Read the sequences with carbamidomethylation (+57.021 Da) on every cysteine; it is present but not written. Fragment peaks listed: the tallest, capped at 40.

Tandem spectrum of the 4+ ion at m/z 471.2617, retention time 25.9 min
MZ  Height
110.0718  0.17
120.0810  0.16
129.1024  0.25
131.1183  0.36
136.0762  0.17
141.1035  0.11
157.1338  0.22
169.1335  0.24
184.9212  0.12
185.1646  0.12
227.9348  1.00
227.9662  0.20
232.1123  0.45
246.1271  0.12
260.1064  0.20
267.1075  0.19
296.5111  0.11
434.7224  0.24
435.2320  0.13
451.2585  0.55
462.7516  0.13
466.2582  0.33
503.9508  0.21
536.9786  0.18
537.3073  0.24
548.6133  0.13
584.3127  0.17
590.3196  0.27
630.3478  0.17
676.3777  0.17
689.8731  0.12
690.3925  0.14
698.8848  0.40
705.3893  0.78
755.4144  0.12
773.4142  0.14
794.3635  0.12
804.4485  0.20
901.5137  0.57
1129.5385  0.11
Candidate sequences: {"LCVLHEKTPVSDRVTK": "99%"}
Elemental formula: C81H140N24O25S
Theoretical neutral mass: 1881.0142 Da
Matched intensity: 54%
Cleavages seen: 8 of 15
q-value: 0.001
Neutral mass: 1881.018 Da
Residues whose order the peaks leave open: E6-T8, S11-K16
Interpreted peaks:
* 705.39 = y6
* 901.51 = y8
* 451.26 = y8(2+)
* 232.11 = internal-CV-28
* 698.88 = y12(2+)
* 466.26 = y12(3+)
* 590.32 = y15(3+)
* 129.10 = y1-18
* 503.95 = y13(3+)
* 260.11 = internal-CV
* 804.45 = y7
* 267.11 = internal-HE
* 536.98 = y14(3+)
* 630.35 = y11(2+)
* 110.07 = imm(H)
* 755.41 = y13(2+)
* 689.87 = y12-18(2+)
* 246.13 = a2

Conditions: Species in the dataset: Mus musculus and Heterocephalus glaber. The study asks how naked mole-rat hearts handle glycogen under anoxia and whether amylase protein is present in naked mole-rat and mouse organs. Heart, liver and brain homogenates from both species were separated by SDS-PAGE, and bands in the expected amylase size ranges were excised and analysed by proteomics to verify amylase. The sample: extract: in-gel tryptic digest. Peptides were produced with trypsin as the protease. MS/MS on Orbitrap Exploris 480, fragmentation by HCD.